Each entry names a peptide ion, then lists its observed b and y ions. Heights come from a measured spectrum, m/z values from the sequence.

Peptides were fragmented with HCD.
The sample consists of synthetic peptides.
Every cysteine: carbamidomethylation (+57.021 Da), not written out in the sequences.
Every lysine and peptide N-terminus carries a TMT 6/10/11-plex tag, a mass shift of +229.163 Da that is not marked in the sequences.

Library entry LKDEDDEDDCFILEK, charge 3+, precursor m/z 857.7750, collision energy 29
376.28	400 y1
408.27	340 b3^2
472.79	50 b4^2
505.32	410 y2
530.31	460 b5^2
587.82	420 b6^2
618.40	750 y3
652.34	150 b7^2
709.86	690 b8^2
731.49	370 y4
767.37	880 b9^2
847.39	610 b10^2
878.55	140 y5
920.92	1000 b11^2
977.46	970 b12^2
1034.00	390 b13^2
1038.59	240 y6
1098.52	220 b14^2
1153.61	190 y7
1397.68	150 y9
1512.71	70 y10

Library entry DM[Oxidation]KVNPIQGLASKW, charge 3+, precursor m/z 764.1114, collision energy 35
205.10	21 y1
345.20	213 b1
425.25	74 b3^2
474.78	170 b4^2
492.23	11 b2
509.80	43 y7^2
531.80	1000 b5^2
562.36	213 y2
566.34	43 y8^2
580.33	458 b6^2
614.87	74 y9^2
636.87	617 b7^2
649.39	447 y3
671.89	11 y10^2
700.90	415 b8^2
720.42	575 y4
721.42	160 y11^2
729.41	266 b9^2
785.96	128 b10^2
821.47	85 b11^2
833.51	160 y5
849.49	21 b3
864.99	21 b12^2
890.53	627 y6
900.05	21 y12^2
948.56	43 b4
973.57	21 y13^2
1018.59	532 y7
1062.60	85 b5
1131.67	53 y8
1228.73	202 y9
1342.77	53 y10
1441.84	11 y11

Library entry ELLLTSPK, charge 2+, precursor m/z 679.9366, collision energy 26
359.21	560 b1
376.28	120 y1
472.30	600 b2
473.33	1000 y2
560.36	570 y3
585.38	880 b3
661.41	940 y4
698.46	800 b4
774.49	680 y5
799.51	440 b5
886.54	410 b6
887.58	530 y6
1000.66	300 y7

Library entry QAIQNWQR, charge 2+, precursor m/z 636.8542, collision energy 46
175.12	1000 y1
303.18	70 y2
358.23	490 b1
429.27	620 b2
489.26	70 y3
542.35	360 b3
603.30	40 y4
670.41	210 b4
731.36	40 y5
784.45	130 b5
844.44	50 y6
915.48	100 y7

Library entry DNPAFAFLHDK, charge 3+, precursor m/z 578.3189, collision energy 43
314.68	860 y3^2
345.20	200 b1
371.23	60 y4^2
376.28	1000 y1
444.76	10 y5^2
459.24	1000 b2
480.28	10 y6^2
491.30	720 y2
556.29	100 b3
627.33	620 b4
628.36	420 y3
741.45	80 y4
774.40	340 b5
845.44	330 b6
888.51	30 y5
959.55	20 y6
992.50	80 b7
1106.62	10 y7

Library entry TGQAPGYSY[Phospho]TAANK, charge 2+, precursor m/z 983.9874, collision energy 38
331.22	210 b1
376.28	360 y1
388.24	190 b2
490.32	350 y2
516.30	1000 b3
561.36	300 y3
587.34	890 b4
632.39	210 y4
684.39	30 b5
690.82	60 y10^2
733.44	160 y5
741.41	80 b6
904.47	100 b7
976.47	60 y6
991.50	80 b8
1063.50	120 y7
1226.57	60 y8
1234.53	20 b9
1283.59	100 y9
1335.58	30 b10
1380.64	310 y10
1406.62	40 b11
1451.68	30 y11
1477.66	40 b12
1591.70	20 b13
1636.76	30 y13

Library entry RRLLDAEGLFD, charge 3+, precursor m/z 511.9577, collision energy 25
134.04	110 y1
281.11	160 y2
442.29	70 b5^2
542.33	20 b7^2
570.84	180 b8^2
627.38	1000 b9^2
700.91	300 b10^2

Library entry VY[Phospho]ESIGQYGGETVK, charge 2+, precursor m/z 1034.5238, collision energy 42
329.24	760 b1
376.28	1000 y1
475.34	270 y2
572.27	270 b2
576.39	270 y3
701.31	300 b3
705.43	50 y4
762.46	90 y5
788.34	240 b4
819.48	200 y6
901.43	70 b5
958.45	100 b6
982.54	100 y7
1086.51	100 b7
1110.60	30 y8
1167.62	90 y9
1280.70	20 y10
1367.74	20 y11

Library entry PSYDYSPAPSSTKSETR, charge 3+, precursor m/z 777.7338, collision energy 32
175.12	130 y1
276.17	609 y2
414.26	130 b2
492.24	43 y4
611.34	609 y9^2
692.35	870 b4
695.38	478 y11^2
738.90	217 y12^2
820.43	1000 y13^2
855.41	304 b5
877.94	87 y14^2
920.48	130 b13^2
942.44	391 b6
959.47	87 y15^2
1028.52	522 b15^2
1079.04	174 b16^2
1110.53	304 b8
1221.66	174 y9
1389.75	130 y11